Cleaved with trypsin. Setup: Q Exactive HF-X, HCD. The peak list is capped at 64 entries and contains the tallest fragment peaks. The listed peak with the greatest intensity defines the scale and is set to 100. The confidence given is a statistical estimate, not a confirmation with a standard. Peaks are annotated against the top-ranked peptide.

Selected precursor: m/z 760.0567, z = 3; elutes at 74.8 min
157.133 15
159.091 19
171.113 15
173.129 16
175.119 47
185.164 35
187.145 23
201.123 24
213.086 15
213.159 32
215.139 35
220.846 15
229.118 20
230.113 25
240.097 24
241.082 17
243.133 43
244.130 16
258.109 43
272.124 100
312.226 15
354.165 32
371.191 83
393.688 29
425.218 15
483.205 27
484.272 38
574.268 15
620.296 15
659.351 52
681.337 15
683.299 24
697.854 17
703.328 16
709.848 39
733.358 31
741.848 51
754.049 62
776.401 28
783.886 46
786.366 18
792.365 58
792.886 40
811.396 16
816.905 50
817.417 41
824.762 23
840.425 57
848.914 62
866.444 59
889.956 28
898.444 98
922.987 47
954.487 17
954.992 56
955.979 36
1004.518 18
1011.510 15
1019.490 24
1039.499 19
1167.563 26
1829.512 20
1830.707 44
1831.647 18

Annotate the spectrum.
* 175.119 = y1
* 230.113 = a2
* 240.097 = b2-H2O
* 241.082 = b2-NH3
* 258.109 = b2
* 354.165 = b3-NH3
* 371.191 = b3
* 425.218 = y3
* 483.205 = b4-NH3
* 683.299 = y5
* 697.854 = y11(2+)
* 733.358 = y12(2+)
* 754.049 = precursor-H2O(3+)
* 783.886 = y13(2+)
* 811.396 = y6
* 840.425 = y14(2+)
* 889.956 = y15(2+)
* 954.487 = y16(2+)
* 1039.499 = y8
* 1167.563 = y9

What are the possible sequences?
1. QELEVLTANIQDLKEEYSR [0.99]

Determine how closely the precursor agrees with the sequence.
Calculated m/z: 760.0569; error: -0.3 ppm.